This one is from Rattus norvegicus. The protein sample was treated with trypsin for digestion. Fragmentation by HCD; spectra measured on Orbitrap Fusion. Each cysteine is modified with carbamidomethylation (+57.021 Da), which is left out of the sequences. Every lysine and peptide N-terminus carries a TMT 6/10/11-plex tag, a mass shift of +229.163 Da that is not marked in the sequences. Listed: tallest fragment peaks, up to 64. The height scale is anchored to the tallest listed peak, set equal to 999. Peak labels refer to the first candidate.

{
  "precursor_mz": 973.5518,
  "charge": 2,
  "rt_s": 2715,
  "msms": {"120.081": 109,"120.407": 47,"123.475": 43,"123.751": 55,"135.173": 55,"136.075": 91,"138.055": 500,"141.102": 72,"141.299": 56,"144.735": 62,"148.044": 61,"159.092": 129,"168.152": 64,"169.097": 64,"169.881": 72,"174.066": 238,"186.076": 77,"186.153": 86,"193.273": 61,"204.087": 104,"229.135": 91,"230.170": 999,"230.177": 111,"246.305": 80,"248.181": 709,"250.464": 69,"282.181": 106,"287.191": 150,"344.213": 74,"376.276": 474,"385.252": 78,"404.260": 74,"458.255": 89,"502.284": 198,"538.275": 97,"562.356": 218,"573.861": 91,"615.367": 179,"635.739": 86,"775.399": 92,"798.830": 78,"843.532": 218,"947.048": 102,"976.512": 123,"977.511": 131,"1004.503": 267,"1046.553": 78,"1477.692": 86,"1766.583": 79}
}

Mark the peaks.
376.28 is y1 +K | 562.36 is y2 +W | 843.53 is y5 +PAL | 287.19 is b1 +G | 344.21 is b2 +G | 502.28 is b4 +GT | 615.37 is b5 +L | 775.40 is b6 +C | 1004.50 is b8 +TQ | 976.51 is a8 | 282.18 is internal-PAL | 159.09 is imm W | 230.17 is intact tag | 977.51 is a8 isotope

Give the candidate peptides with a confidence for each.
GGGTLCTQVPALWK
Match confidence: 99%

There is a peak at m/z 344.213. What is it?
The ion b2 gives the peak at m/z 344.213; it corresponds to the first 2 residues (GG), charge 1+.

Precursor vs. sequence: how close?
From the calculated m/z, 973.5503, an error of +1.5 ppm follows.